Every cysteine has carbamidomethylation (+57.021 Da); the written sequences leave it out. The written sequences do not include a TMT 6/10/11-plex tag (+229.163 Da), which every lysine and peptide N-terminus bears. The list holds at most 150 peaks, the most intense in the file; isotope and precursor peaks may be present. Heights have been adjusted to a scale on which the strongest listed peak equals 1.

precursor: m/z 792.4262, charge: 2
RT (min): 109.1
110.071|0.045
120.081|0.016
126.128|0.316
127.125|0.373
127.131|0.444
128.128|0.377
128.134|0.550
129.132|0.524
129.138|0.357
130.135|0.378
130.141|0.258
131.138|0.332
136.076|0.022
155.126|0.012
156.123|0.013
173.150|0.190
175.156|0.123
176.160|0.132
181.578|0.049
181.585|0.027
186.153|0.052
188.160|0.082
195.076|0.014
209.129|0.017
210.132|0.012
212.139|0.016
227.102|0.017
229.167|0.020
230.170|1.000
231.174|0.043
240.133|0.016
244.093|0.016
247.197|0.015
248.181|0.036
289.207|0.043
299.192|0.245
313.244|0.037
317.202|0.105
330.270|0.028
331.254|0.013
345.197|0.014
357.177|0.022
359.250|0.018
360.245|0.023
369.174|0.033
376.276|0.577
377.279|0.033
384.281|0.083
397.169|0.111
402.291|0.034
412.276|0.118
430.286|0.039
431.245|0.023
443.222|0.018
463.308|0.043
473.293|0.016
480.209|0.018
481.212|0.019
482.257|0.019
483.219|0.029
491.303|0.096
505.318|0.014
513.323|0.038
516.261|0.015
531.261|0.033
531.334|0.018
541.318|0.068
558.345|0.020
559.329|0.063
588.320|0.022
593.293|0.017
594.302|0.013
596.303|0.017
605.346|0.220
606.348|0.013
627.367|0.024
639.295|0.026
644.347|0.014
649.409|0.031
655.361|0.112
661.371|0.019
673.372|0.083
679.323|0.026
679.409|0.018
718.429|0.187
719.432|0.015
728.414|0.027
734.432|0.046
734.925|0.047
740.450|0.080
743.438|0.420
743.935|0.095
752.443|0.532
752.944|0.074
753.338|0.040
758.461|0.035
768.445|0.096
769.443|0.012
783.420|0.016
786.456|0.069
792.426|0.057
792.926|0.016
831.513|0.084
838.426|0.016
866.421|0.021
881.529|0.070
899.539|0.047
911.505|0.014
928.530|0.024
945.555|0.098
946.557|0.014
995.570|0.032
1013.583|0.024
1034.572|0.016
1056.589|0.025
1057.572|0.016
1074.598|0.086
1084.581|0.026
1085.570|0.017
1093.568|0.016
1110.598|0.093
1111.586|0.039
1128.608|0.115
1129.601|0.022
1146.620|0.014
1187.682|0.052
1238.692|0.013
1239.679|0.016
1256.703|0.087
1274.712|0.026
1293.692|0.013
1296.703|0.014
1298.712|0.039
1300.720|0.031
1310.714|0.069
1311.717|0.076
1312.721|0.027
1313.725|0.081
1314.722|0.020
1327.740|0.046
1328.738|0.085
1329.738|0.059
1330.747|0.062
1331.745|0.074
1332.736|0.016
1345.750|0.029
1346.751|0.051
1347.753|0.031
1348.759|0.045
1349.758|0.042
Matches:
- S(ph)IENLLNDK | high
PTMs: phosphorylation on S1
Theoretical neutral mass: 1582.8373 Da
Intensity explained: 64%
Backbone bonds with an ion: 8 of 8
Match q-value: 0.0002
From protein: Putative autophagy-related protein 11 (ATG11, Q8I659)
Location: 34-42
Species: Plasmodium falciparum
Precursor neutral mass: 1582.838 Da
Assignments: [(230.170, "whole tag"), (376.276, "y1"), (128.134, "reporter"), (129.132, "reporter"), (127.131, "reporter"), (743.438, "precursor-H3PO4(2+)"), (130.135, "reporter"), (128.128, "reporter"), (127.125, "reporter"), (129.138, "reporter"), (131.138, "reporter"), (126.128, "reporter"), (130.141, "reporter"), (605.346, "y3"), (718.429, "y4"), (412.276, "b2-H3PO4"), (655.361, "b4-H3PO4"), (397.169, "b1"), (945.555, "y6"), (491.303, "y2"), (768.445, "b5-H3PO4"), (743.935, "precursor-H3PO4(2+) M+1"), (1110.598, "b8-H3PO4"), (1074.598, "y7"), (831.513, "y5"), (881.529, "b6-H3PO4"), (541.318, "b3-H3PO4"), (792.426, "precursor(2+)"), (1187.682, "y8"), (231.174, "whole tag M+1"), (753.338, "b4"), (369.174, "a1"), (377.279, "y1 M+1"), (995.570, "b7-H3PO4"), (639.295, "b3"), (1056.589, "y7-H2O"), (928.530, "y6-NH3"), (357.177, "IEN internal"), (588.320, "y3-NH3"), (866.421, "b5"), (482.257, "a2"), (359.250, "y1-NH3"), (792.926, "precursor(2+) M+1"), (473.293, "y2-H2O"), (838.426, "a5"), (783.420, "precursor-H2O(2+)"), (1057.572, "y7-NH3"), (719.432, "y4 M+1"), (946.557, "y6 M+1"), (606.348, "y3 M+1"), (769.443, "b5-H3PO4 M+1")]

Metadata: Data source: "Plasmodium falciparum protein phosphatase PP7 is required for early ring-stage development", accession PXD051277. Organism: Plasmodium falciparum 3D7. Sample conditions: strain: 3D7 DiCre PP7-HA:loxP; material: schizonts (saponin-lysed parasite pellet); medium: RPMI 1640 with Albumax II in human erythrocytes; extract: SMOAC phosphopeptide enrichment, basic reversed-phase fractionation; tmt channels: vehicle (DMSO) vs rapamycin-induced PP7 disruption, 5 each; fraction: fraction 4. Digestion enzyme: trypsin. Note that the data were acquired on Orbitrap Eclipse with HCD fragmentation.